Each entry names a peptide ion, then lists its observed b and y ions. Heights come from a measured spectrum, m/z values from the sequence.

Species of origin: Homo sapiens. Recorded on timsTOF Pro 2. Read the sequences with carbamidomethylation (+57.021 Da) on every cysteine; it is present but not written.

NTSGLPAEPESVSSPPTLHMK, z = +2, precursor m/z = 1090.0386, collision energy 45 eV
473.235; 79 = b5
570.288; 100 = b6
770.368; 79 = b8
823.449; 93 = y7
997.514; 91 = y9
1409.709; 78 = y13

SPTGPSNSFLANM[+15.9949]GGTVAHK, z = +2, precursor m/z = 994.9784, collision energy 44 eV
343.161; 100 = b4
527.246; 76 = b6
669.368; 81 = y7
988.473; 23 = b10
1114.567; 82 = y11
1261.636; 58 = y12

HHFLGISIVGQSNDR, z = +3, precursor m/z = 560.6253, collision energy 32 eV
388.188; 86 = y7++
396.711; 66 = b7++
404.189; 40 = y3
422.194; 83 = b3
491.221; 45 = y4
535.278; 66 = b4
544.788; 58 = y10++
592.299; 89 = b5
595.327; 21 = b11++
619.279; 39 = y5
629.841; 100 = y12++
676.301; 54 = y6
705.383; 34 = b6
775.369; 94 = y7
792.415; 38 = b7
888.453; 44 = y8
905.499; 39 = b8
975.485; 42 = y9

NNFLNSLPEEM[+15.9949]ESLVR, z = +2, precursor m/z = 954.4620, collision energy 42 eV
376.162; 75 = b3
690.321; 100 = b6
750.381; 83 = y6
803.405; 65 = b7
879.424; 48 = y7
1105.519; 71 = y9
1305.635; 38 = y11

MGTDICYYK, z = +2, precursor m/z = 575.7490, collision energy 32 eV
290.117; 46 = b3
310.176; 37 = y2
405.144; 14 = b4
473.239; 74 = y3
518.228; 34 = b5
633.270; 55 = y4
678.259; 32 = b6
746.354; 32 = y5
861.381; 100 = y6
962.429; 25 = y7
1019.450; 57 = y8

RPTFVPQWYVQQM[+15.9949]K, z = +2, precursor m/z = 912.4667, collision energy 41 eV
294.148; 100 = y2
355.209; 53 = b3
502.277; 95 = b4
550.265; 43 = y4
601.346; 41 = b5
649.334; 51 = y5
698.398; 20 = b6
826.457; 56 = b7
1012.536; 62 = b8
1223.588; 36 = y9
1274.668; 27 = b10

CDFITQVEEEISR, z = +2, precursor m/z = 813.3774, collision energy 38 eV
262.151; 67 = y2
276.065; 85 = b2
375.235; 88 = y3
423.133; 86 = b3
536.217; 70 = b4
633.320; 50 = y5
637.265; 62 = b5
762.363; 36 = y6
765.324; 63 = b6
861.431; 55 = y7
864.392; 95 = b7
989.490; 100 = y8
1090.537; 48 = y9
1122.477; 36 = b9
1203.622; 36 = y10

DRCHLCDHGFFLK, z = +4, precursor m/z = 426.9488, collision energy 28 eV
260.197; 82 = y2
272.135; 72 = b2
407.265; 36 = y3
547.716; 69 = b8++
554.334; 61 = y4
569.225; 89 = b4
576.227; 95 = b9++
611.355; 20 = y5
649.761; 100 = b10++
682.309; 34 = b5
748.414; 50 = y6
842.340; 56 = b6
957.367; 42 = b7

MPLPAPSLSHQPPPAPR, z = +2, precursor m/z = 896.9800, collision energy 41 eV
510.274; 99 = b5
634.367; 94 = y6
762.426; 37 = y7
899.485; 85 = y8
986.517; 90 = y9
1186.633; 97 = y11
1283.686; 100 = y12

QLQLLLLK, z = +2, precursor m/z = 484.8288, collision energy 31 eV
242.150; 32 = b2
260.197; 57 = y2
370.208; 12 = b3
373.281; 100 = y3
483.293; 34 = b4
486.365; 33 = y4
596.377; 28 = b5
599.449; 56 = y5
709.461; 19 = b6
727.508; 22 = y6
840.592; 24 = y7